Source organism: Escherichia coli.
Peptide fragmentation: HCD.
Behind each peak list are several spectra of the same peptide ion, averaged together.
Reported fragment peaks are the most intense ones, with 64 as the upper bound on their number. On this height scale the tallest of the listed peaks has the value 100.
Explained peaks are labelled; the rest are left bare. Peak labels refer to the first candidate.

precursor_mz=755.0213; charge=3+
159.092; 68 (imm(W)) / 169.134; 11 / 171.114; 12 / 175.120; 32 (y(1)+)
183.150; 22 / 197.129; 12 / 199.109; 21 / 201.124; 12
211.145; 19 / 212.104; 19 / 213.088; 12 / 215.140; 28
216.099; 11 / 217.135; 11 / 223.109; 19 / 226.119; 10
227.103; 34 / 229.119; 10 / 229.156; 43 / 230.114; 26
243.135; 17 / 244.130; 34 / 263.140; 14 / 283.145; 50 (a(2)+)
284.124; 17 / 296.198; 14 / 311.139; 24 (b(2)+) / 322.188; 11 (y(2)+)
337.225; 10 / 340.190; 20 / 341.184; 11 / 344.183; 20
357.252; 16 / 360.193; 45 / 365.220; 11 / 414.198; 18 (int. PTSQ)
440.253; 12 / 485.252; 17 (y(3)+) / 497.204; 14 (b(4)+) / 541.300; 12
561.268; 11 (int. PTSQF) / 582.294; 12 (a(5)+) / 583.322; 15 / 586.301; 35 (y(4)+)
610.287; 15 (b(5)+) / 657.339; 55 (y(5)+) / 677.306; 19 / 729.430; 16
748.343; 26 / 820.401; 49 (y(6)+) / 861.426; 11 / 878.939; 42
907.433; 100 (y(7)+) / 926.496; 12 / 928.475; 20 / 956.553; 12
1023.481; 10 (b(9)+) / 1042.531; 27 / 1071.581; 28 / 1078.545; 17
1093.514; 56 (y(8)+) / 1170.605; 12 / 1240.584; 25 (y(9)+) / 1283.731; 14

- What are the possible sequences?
  * YFADLPTSQFWSYATYFR - 99%

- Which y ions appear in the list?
  y1, y2, y3, y4, y5, y6, y7, y8 and y9.

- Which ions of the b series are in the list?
  b2, b4, b5 and b9.

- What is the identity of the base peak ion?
  Assignment for m/z 907.433: y(7)+, i.e. the last 7 residues (SYATYFR), charge 1+.

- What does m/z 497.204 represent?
  Peak m/z 497.204 -> b(4)+: the first 4 residues (YFAD), charge 1+.